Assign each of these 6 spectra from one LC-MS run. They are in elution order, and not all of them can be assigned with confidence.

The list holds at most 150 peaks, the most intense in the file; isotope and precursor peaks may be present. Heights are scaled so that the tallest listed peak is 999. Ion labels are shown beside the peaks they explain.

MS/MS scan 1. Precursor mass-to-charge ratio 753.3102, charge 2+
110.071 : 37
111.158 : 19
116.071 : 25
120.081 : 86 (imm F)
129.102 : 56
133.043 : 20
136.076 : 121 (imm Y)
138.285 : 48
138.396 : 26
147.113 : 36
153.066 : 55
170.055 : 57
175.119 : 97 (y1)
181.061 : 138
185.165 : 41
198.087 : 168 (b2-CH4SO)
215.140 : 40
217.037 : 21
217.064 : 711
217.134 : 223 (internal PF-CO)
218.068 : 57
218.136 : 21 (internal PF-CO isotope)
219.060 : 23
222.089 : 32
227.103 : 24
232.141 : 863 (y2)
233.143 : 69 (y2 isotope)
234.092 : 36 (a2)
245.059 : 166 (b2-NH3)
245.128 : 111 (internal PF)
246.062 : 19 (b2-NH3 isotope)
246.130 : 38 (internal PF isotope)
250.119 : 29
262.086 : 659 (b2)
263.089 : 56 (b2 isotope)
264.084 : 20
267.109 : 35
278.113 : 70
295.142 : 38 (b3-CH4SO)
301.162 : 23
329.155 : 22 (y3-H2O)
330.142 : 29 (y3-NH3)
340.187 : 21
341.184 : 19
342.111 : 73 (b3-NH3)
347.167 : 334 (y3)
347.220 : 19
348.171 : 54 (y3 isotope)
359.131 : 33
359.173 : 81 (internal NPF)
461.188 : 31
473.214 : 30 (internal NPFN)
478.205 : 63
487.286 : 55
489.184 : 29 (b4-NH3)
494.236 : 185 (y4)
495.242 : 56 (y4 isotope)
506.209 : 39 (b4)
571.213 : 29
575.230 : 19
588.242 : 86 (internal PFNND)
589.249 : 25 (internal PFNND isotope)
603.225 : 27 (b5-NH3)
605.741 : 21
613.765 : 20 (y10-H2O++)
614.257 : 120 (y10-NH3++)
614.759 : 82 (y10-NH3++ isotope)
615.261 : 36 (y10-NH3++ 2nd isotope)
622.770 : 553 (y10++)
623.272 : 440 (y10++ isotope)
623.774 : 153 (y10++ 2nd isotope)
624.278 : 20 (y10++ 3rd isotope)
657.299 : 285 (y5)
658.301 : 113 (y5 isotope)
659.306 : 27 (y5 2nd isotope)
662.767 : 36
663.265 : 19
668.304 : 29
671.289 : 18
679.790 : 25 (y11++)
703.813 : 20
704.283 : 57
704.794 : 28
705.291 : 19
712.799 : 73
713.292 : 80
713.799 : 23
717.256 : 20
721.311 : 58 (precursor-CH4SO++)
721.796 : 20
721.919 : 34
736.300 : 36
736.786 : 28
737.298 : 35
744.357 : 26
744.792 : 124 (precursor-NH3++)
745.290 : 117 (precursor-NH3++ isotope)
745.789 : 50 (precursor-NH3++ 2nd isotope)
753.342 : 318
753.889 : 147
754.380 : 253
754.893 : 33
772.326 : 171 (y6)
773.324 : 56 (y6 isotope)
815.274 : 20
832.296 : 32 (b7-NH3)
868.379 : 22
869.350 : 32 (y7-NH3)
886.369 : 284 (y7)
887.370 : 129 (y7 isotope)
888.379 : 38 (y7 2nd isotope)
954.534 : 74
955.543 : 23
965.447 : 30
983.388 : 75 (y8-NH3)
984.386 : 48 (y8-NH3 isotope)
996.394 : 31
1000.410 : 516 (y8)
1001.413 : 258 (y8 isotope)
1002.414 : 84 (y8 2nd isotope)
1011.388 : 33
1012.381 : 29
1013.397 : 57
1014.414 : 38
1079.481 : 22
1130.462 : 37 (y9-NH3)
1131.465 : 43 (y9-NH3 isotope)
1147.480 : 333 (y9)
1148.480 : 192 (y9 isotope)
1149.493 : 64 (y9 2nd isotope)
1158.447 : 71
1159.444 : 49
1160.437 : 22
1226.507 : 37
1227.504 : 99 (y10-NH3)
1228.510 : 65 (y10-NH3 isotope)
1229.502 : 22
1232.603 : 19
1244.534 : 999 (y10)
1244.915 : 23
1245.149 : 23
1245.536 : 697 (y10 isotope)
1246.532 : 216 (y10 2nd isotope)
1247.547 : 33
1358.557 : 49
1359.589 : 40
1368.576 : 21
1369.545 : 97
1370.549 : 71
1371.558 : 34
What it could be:
1. M(+15.99)NPFNNDYFN(+0.98)GR, 99%
Elemental formula: C65H88N18O22S; Mass error: +1.1 ppm; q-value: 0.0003; Precursor neutral mass: 1504.606 Da

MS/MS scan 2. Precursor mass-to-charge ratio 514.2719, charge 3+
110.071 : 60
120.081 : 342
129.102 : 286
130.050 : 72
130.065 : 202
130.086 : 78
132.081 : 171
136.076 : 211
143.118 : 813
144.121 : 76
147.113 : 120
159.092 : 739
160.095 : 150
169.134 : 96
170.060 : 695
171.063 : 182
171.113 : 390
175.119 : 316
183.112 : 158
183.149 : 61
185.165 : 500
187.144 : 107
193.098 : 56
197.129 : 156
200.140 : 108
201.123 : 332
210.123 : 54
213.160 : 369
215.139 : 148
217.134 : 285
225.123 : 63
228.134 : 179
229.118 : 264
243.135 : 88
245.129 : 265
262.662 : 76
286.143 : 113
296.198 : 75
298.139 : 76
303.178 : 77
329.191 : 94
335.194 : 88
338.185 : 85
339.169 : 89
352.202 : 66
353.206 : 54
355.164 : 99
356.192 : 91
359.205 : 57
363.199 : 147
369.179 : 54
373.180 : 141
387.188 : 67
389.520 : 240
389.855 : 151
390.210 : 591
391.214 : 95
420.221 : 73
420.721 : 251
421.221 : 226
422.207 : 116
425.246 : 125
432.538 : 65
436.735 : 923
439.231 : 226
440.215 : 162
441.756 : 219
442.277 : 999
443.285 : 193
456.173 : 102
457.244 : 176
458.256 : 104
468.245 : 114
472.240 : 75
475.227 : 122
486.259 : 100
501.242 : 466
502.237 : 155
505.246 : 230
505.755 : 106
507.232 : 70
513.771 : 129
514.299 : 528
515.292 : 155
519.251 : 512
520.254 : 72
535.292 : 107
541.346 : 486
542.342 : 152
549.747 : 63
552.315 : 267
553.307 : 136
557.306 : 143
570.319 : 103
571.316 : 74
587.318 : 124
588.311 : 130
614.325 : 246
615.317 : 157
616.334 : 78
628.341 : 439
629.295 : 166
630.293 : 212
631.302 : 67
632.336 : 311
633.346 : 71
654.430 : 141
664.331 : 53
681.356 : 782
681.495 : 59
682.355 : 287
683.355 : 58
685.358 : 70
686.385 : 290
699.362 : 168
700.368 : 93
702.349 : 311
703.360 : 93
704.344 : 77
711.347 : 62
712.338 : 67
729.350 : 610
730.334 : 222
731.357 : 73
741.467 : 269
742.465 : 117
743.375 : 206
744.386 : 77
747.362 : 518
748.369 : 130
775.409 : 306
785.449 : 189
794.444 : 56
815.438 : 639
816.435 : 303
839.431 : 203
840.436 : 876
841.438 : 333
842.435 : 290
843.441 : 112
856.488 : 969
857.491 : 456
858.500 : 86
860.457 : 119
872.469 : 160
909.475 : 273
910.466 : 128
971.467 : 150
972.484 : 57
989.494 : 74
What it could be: unknown
Precursor neutral mass: 1539.794 Da

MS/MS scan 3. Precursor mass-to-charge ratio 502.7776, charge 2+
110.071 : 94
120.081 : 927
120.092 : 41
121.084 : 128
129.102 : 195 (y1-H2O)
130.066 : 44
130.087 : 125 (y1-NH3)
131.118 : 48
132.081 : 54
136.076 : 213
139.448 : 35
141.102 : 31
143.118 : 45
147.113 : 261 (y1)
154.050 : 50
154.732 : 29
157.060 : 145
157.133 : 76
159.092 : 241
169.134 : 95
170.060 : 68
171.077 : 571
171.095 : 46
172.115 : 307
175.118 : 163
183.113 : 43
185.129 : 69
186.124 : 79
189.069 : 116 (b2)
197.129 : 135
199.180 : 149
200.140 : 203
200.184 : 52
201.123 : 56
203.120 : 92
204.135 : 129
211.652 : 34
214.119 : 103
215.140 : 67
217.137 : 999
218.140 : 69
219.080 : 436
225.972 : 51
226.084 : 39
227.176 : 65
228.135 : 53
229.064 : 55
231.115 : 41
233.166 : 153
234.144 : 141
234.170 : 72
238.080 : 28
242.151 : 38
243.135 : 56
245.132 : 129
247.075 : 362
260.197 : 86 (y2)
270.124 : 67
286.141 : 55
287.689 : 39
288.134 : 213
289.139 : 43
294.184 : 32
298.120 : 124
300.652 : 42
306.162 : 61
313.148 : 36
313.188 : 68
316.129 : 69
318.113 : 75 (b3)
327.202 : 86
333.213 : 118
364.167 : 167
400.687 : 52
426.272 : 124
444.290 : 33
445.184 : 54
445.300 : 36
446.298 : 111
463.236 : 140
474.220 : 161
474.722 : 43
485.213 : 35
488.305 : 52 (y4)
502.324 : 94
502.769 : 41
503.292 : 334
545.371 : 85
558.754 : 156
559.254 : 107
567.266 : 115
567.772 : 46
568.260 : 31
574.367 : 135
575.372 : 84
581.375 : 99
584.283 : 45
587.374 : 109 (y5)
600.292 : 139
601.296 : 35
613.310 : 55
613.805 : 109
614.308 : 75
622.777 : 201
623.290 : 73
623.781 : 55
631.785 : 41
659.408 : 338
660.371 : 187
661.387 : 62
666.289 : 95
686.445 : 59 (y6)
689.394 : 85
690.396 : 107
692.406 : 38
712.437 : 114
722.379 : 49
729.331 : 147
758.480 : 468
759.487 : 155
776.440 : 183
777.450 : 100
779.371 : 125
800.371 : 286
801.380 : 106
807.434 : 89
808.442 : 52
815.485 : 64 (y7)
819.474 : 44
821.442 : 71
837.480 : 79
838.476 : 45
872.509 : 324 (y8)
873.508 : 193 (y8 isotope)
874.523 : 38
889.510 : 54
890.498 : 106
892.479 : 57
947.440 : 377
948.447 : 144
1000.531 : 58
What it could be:
1. MGEVVDILK via the M+1 peak, 90%
Elemental formula: C44H78N10O14S; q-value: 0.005; Precursor neutral mass: 1003.541 Da (M+1 peak)

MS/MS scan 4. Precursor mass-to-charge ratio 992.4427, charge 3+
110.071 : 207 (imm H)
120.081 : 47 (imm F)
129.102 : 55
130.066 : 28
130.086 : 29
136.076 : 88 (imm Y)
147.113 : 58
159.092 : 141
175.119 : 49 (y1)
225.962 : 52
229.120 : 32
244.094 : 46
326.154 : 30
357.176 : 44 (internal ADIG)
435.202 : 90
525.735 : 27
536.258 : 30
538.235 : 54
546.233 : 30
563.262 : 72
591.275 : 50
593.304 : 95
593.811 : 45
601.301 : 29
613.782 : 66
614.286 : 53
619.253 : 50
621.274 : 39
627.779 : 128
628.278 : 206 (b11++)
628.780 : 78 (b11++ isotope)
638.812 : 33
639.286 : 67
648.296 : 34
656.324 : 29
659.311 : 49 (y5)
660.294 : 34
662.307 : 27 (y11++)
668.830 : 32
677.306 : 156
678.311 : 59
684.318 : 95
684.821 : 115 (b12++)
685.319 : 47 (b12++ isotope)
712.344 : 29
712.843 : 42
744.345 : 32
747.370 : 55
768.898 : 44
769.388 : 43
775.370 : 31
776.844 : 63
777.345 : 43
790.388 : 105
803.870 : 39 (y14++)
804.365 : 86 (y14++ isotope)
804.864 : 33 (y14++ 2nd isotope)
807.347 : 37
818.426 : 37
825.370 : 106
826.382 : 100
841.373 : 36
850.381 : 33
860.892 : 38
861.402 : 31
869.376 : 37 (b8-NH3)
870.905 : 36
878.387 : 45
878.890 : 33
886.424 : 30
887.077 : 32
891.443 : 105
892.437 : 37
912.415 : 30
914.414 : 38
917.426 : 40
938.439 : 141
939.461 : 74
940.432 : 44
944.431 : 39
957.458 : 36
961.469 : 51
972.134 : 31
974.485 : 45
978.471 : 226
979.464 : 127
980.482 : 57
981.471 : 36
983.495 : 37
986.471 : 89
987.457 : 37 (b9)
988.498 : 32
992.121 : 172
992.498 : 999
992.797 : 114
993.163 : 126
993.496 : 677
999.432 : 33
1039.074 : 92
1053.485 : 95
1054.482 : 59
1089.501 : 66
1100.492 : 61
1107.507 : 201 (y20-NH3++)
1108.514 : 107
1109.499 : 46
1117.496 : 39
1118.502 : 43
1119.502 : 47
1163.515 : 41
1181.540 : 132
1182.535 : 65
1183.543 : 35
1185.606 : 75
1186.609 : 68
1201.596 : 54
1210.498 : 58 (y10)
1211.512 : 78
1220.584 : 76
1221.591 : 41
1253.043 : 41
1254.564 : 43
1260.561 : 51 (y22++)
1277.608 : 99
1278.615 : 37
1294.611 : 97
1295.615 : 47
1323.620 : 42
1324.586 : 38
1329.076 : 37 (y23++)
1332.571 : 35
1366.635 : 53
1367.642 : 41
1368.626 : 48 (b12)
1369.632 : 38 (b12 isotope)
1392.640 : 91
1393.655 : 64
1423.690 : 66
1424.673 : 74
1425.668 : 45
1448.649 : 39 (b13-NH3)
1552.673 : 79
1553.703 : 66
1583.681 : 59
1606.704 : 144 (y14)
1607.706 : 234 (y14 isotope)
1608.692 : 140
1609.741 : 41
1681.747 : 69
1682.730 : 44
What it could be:
1. AFVHQ(+0.98)C(+57.02)AATMHLPADIGDYTDFYSSR via the M+1 peak, 25%
2. AFVHQC(+57.02)AATMHLPADIGDYTDFYSSR via the M+2 peak, 15%
Precursor neutral mass: 2974.306 Da (M+1 peak)

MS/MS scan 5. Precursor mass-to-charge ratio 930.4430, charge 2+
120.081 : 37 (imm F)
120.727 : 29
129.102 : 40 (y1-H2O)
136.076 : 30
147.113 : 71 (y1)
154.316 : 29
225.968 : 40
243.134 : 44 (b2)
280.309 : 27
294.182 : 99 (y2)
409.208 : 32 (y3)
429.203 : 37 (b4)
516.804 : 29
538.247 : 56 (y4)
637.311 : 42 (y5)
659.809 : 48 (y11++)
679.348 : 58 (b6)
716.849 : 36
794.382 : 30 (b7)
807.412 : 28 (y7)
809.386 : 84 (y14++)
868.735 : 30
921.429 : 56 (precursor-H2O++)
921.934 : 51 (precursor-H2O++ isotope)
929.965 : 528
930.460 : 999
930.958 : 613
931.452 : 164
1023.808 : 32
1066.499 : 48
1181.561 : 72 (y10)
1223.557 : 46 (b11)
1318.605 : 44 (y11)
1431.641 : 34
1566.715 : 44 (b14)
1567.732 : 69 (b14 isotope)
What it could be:
1. LEADLHN(+0.98)MQGLVEDFK, 95%
Elemental formula: C81H126N20O28S; Mass error: -3.0 ppm; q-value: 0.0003; Precursor neutral mass: 1858.871 Da

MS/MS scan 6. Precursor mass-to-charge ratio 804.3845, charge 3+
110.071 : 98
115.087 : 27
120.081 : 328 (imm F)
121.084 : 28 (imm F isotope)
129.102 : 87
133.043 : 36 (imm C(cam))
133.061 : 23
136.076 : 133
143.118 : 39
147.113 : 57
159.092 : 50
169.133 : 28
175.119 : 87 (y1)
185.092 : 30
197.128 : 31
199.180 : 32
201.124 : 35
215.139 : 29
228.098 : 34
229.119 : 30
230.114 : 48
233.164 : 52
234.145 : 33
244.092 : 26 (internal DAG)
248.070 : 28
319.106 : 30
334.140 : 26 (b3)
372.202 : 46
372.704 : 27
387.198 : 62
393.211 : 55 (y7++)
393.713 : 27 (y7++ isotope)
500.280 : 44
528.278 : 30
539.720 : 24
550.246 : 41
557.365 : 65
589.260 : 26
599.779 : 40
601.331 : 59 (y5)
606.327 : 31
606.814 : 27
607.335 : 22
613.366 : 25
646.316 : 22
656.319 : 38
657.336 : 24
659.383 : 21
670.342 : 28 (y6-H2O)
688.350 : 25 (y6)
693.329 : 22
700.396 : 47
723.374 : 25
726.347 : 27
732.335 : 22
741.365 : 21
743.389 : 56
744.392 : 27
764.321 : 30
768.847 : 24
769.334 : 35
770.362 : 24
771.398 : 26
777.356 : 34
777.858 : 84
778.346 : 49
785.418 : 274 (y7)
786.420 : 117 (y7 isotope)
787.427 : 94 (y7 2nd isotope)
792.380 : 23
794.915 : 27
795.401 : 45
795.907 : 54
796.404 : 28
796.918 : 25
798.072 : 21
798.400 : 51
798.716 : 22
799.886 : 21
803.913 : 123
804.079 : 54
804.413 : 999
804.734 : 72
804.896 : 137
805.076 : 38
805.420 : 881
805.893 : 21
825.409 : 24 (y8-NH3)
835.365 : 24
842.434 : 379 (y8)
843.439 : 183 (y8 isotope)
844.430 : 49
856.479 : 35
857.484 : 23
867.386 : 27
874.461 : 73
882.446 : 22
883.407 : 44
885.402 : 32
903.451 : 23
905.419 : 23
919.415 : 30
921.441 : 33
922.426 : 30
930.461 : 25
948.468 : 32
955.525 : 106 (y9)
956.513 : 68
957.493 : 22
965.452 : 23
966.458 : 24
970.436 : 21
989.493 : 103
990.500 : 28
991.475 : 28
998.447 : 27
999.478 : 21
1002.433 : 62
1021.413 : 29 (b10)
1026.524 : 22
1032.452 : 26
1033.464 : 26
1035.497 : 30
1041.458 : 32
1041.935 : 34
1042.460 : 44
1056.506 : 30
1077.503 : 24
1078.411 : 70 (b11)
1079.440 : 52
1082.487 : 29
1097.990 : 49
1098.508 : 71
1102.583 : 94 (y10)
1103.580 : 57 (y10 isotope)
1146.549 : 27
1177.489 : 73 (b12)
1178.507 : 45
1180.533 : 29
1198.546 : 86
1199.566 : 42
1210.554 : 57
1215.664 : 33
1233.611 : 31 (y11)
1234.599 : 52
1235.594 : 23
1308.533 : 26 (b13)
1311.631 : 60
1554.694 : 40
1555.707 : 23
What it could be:
1. ADFAQAC(+57.02)ADAGVMFIGPSPETVR via the M+1 peak, 90%
Elemental formula: C104H160N28O34S2; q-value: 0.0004; Precursor neutral mass: 2410.132 Da (M+1 peak)

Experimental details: The sample was obtained from Scophthalmus maximus. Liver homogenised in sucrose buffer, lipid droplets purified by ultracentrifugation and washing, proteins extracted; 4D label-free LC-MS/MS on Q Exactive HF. Recorded for this sample: material: liver lipid droplets; time: 48 hours post-injection; treatment: PBS injection (control). Cleaved with trypsin. Instrument: Q Exactive HF; fragmentation: HCD.